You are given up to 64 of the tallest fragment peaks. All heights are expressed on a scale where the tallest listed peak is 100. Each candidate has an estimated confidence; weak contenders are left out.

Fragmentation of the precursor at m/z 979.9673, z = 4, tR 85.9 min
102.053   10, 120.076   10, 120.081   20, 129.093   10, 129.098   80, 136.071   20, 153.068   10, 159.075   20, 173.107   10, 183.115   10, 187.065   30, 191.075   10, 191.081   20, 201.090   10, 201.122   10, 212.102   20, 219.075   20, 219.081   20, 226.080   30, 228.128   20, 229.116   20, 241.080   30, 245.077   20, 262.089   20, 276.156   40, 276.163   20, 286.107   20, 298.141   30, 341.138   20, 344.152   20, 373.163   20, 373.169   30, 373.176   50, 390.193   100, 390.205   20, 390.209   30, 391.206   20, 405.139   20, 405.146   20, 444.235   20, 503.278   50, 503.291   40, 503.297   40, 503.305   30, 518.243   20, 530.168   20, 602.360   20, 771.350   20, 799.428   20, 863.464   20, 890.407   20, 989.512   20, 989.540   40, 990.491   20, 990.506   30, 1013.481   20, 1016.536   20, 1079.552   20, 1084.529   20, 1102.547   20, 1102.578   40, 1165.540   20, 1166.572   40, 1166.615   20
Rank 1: M(+15.99)AGEIKDEVIDADDSLEEDFKAEAISSENM(+15.99)VLNEK
Certainty: weak
Measured neutral mass: 3915.840 Da
Annotated peaks: y2+ 276.16, y3+ 390.19, y4+ 503.28, y5+ 602.36, b2+ 219.08, b4+ 405.15, b8+ 890.41, b10+ 1102.55, y3-NH3+ 373.17, b3-CH4SO+ 212.10, b10-H2O+ 1084.53, a2+ 191.08, int(KDE) 373.18, immonium F 120.08

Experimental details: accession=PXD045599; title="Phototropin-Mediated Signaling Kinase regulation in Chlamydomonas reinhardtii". Taxon: Chlamydomonas reinhardtii. Enzyme: trypsin. Instrument = TripleTOF 5600.